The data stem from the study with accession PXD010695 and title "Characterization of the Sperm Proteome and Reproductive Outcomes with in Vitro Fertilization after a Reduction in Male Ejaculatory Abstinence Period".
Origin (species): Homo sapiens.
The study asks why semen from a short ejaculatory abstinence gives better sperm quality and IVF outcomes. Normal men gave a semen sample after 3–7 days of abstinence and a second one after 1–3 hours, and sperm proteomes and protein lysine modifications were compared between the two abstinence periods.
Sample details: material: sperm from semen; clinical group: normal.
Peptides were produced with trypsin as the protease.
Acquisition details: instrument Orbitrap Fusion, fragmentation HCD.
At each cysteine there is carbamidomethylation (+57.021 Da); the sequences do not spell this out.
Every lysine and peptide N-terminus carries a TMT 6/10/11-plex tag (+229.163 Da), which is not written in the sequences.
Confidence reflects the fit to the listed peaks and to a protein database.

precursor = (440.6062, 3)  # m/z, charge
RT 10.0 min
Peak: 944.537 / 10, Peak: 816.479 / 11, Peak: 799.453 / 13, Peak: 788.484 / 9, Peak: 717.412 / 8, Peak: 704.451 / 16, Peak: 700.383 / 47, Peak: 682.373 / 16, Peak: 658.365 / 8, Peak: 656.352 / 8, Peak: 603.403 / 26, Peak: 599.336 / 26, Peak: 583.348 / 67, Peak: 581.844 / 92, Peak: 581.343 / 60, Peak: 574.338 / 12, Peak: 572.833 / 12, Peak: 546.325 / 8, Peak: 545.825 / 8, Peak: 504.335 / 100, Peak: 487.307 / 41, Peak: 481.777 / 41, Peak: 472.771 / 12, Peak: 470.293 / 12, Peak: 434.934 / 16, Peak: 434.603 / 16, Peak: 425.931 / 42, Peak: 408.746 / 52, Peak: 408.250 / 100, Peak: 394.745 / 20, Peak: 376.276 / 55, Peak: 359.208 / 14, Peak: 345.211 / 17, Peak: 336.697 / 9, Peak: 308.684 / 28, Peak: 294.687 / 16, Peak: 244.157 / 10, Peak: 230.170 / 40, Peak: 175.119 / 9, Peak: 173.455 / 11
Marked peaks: cleaved tag 230.17 | y2-NH3^2+ 244.16 | b3^2+ 308.68 | b4^2+ 359.21 | y1 376.28 | b5^2+ 408.75 | p-H2O^3+ 434.60 | p-NH3^3+ 434.93 | b2-NH3 470.29 | b6^2+ 472.77 | y2-NH3 487.31 | y2 504.34 | b3-NH3 599.34 | y3 603.40 | b4-NH3 700.38 | y4 704.45 | b4 717.41 | a5 788.48 | b5-NH3 799.45 | b5 816.48 | b6 944.54
Interpretation: RTETVQK - tentative, 50%; alternatively TRETVQK - tentative, 45%
More than one peptide fits the precursor and some of the fragments.